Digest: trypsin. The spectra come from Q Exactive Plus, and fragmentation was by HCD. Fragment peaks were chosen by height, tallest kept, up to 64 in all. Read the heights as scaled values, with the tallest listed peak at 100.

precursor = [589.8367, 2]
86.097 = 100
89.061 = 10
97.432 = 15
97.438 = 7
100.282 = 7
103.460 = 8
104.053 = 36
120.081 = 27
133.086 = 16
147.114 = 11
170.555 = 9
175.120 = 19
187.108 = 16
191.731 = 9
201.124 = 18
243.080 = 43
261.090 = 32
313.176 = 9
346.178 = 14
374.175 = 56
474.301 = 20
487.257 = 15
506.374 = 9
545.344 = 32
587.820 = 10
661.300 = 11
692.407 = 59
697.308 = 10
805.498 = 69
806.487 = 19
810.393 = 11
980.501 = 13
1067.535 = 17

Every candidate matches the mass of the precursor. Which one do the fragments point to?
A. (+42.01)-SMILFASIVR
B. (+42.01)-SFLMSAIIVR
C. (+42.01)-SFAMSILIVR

Answer: A ((+42.01)-SMILFASIVR). Matching the b and y ions to the spectrum gives 8 for A, 1 for B and 1 for C.

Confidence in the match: very strong, 99%
Peak assignments: 175.120 y1, 474.301 y4, 545.344 y5, 692.407 y6, 805.498 y7, 261.090 b2, 374.175 b3, 487.257 b4, 243.080 b2-H2O, 346.178 a3, 201.124 internal SI, 86.097 Imm-L/I, 104.053 Imm-M, 120.081 Imm-F